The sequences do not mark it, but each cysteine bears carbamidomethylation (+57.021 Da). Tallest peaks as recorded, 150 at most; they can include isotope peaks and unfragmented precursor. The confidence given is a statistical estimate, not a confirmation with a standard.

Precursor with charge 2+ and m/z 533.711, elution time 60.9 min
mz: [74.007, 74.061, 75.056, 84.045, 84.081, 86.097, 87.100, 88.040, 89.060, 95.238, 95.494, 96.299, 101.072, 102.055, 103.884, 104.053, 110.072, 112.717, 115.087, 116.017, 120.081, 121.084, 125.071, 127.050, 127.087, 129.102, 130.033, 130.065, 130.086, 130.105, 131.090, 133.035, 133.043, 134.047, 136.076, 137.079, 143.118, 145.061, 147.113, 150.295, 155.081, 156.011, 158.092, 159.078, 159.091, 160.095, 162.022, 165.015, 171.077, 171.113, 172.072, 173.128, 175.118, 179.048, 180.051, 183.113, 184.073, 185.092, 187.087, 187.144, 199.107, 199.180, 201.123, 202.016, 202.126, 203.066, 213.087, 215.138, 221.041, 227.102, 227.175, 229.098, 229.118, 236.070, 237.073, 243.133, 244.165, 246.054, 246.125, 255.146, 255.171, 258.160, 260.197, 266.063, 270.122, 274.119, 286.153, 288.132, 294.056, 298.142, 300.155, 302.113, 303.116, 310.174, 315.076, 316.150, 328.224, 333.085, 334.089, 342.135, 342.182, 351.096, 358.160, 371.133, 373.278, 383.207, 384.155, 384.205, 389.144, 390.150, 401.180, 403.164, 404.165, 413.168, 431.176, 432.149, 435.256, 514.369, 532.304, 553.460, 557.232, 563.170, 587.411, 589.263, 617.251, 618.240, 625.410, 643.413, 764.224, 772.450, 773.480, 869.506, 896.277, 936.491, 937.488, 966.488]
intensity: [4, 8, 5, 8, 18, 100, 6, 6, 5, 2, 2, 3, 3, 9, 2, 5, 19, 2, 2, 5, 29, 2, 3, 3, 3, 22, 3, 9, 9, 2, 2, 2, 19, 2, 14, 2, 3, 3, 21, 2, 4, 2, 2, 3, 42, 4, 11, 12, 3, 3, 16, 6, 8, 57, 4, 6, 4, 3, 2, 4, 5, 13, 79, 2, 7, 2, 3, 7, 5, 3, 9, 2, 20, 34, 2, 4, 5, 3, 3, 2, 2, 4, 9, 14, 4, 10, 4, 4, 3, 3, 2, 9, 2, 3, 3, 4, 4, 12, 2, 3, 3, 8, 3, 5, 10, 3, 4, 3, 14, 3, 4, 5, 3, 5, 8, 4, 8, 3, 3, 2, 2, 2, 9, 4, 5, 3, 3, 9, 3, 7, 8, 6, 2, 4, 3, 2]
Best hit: DLSDWVDGC
Probability correct: 99%
Other contenders: none
Formula: C44H63N11O18S | Monoisotopic mass: 1065.4073 Da | Bond coverage: 7 of 8 | Termini: one end was not made by the enzyme
Fragment ions:
immonium L/I: 86.10
immonium L/I iso1: 87.10
a1: 88.04
immonium C(cam): 133.04
immonium C(cam) iso1: 134.05
immonium W: 159.09
immonium W iso1: 160.10
y1: 179.05
y1 iso1: 180.05
a2: 201.12
a2 iso1: 202.13
internal-SD: 203.07
b2: 229.12
y2: 236.07
y2 iso1: 237.07
internal-WV-CO: 258.16
internal-DW-CO: 274.12
internal-WV: 286.15
b3-H2O: 298.14
internal-DW: 302.11
internal-DW iso1: 303.12
b3: 316.15
y3-H2O: 333.09
y3-H2O iso1: 334.09
y3: 351.10
internal-SDW-H2O: 371.13
internal-SDW: 389.14
internal-SDW iso1: 390.15
internal-DWV: 401.18
b4-H2O: 413.17
b4: 431.18
a5: 589.26
b5: 617.25

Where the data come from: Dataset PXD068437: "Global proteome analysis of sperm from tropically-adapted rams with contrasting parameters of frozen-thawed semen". The material is from Ovis aries. Experimental condition: strain: hair sheep. Peptides were produced with trypsin as the protease. Instrument of acquisition: Q Exactive Plus.